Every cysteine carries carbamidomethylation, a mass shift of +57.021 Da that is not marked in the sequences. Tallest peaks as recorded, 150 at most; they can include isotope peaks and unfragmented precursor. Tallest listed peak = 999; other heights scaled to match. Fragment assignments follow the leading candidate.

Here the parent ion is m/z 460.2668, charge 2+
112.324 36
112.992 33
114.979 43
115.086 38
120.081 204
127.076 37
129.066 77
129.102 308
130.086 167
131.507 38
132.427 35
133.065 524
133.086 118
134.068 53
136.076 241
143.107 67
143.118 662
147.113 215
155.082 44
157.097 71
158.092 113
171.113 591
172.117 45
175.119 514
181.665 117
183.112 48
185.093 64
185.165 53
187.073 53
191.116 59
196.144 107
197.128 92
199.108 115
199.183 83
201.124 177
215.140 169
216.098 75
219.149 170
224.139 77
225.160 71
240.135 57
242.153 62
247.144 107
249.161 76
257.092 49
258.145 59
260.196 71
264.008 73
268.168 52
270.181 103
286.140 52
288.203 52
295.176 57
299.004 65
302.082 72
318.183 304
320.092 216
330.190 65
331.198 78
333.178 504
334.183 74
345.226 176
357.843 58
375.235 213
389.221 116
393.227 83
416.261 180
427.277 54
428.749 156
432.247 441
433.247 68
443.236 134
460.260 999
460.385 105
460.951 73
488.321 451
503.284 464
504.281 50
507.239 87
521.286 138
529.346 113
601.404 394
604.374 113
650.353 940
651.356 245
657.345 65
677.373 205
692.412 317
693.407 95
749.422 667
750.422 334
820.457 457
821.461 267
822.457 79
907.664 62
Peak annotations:
147.113 y1
333.178 y3
432.247 y4
503.284 y5
650.353 y6
749.422 y7
820.457 y8
171.113 b2
270.181 b3
129.102 y1-H2O
130.086 y1-NH3
258.145 y2-H2O
143.118 a2
286.140 internal-VGE
318.183 internal-AVF
389.221 internal-AVFA
120.081 F immonium
172.117 b2 isotope
334.183 y3 isotope
433.247 y4 isotope
651.356 y6 isotope
750.422 y7 isotope
821.461 y8 isotope
822.457 y8 2nd isotope
Suggested sequence: VAVFAVGEK 0.99
Chemical formula: C43H70N10O12 | Precursor mass error: +1.7 ppm | Explained intensity: 45% | From protein: Large ribosomal subunit protein uL1 (rplA, P9WHC7) | Position in protein: 75-83 | Stretches of unproven order: G7-E8
Probable second peptide in the scan: DGM[+15.9949]IISLR [z=2] - y1 175.119, y2 288.203, b3 320.092, y3 375.235, y4 488.321, y5 601.404

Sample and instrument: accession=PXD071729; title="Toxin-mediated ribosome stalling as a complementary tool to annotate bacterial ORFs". The origin of the sample is Mycobacterium tuberculosis H37Rv. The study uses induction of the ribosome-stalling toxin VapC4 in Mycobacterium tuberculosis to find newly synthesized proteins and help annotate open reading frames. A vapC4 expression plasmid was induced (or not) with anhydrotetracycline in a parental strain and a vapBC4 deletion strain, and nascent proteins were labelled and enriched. Protease used: trypsin. The instrument used was Orbitrap Eclipse.